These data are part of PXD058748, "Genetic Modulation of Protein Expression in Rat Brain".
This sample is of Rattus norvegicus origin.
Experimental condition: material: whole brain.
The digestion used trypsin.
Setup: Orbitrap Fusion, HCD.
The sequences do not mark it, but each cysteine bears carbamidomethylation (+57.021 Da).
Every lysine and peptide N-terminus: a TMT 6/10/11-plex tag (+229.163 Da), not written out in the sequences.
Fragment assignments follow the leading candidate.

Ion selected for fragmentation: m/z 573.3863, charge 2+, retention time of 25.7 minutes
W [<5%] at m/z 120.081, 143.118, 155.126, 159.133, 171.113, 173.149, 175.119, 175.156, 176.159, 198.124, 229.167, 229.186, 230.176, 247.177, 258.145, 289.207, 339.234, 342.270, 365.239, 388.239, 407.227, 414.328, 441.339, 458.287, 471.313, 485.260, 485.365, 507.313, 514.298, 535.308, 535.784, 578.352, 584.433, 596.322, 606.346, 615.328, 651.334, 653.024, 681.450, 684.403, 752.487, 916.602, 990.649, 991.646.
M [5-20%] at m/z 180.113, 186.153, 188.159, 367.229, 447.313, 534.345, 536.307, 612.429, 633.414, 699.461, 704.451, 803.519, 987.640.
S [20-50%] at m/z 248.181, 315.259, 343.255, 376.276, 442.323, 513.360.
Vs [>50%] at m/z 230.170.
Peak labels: internal VA-CO = 143.118, internal VA = 171.113, tag ion = 230.170, internal AVS = 258.145, a_1 = 315.259, b_1 = 343.255, y_1 = 376.276, a_2 = 414.328, b_2 = 442.323, y_2 = 447.313, a_3 = 485.365, b_3 = 513.360, y_3 = 534.345, a_4 = 584.433, b_4 = 612.429, y_4 = 633.414, b_5-H2O = 681.450, b_5 = 699.461, y_5 = 704.451, b_6-H2O = 752.487, y_6 = 803.519
Interpretation: IVAVSAK
Reliability: 99%
Mods: only the fixed ones
Elemental formula: C47[13C]8H98N10[15N]2O13
Monoisotopic mass: 1144.7585 Da
Bonds covered: 6 of 6
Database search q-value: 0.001
Source protein: Cyclin-dependent kinase 5 activator 1 (Cdk5r1, P61810)
Observed mass: 1144.758 Da
Order taken from the database: none